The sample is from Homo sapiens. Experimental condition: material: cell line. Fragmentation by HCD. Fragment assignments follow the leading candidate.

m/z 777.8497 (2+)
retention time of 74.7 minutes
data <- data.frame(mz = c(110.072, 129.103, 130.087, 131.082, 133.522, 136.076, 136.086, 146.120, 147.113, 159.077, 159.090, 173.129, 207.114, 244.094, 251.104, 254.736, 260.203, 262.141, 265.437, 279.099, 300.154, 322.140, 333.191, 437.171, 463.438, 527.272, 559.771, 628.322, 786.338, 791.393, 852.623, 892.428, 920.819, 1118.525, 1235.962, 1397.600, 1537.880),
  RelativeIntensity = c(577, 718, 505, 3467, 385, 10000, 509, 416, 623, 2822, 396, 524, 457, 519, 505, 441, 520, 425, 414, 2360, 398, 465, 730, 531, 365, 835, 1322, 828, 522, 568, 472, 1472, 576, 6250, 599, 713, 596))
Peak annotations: 147.113 y1 +K, 333.191 y2 +W, 527.272 y4 +GH, 628.322 y5 +T, 791.393 y6 +Y, 892.428 y7 +T, 1118.525 y9 +PE, 559.771 y9²⁺, 159.077 b2 +SA, 322.140 b3 +Y, 437.171 b4 +D, 129.103 y1-H2O, 130.087 y1-NH3, 131.082 a2, 251.104 internal-YD-CO, 279.099 internal-YD, 110.072 imm. H, 136.076 imm. Y, 159.090 imm. W
Interpretation: SAYDPETYTGHWK (confidence 0.99)
Chemical formula: C71H95N17O23; Mass error: +4.0 ppm; Share of listed intensity explained: 80%; Cleavages seen: 9 of 12; Residues the ladder does not order: S1-A2, P5-E6, G10-H11